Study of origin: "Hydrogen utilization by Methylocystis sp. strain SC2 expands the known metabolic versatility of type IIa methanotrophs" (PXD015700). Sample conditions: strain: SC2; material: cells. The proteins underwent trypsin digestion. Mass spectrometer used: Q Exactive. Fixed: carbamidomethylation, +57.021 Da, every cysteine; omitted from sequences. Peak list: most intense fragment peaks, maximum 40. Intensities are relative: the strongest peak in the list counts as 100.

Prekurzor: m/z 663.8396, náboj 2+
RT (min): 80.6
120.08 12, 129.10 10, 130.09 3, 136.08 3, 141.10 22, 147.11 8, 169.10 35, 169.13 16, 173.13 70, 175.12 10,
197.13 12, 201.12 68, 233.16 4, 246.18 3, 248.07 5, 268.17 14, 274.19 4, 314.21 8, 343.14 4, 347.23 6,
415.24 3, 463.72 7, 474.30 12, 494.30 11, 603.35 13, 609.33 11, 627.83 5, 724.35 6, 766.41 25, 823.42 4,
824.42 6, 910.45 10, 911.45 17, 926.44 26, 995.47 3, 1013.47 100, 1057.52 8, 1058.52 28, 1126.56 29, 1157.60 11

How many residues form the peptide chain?
Number of residues: 11.

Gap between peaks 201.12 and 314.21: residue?
Measured gap 113.09 versus residue mass 113.08: a match to leucine or isoleucine (L/I).

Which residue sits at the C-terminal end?
Arginine (R).

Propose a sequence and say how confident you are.
SLISCYESIVR 0.99

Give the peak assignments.
- 175.12: y1+
- 274.19: y2+
- 474.30: y4+
- 603.35: y5+
- 766.41: y6+
- 926.44: y7+
- 463.72: y7++
- 1013.47: y8+
- 1126.56: y9+
- 201.12: b2+
- 314.21: b3+
- 995.47: y8-H2O+
- 173.13: a2+
- 248.07: internal SC
- 136.08: Imm-Y

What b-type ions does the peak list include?
b2 and b3.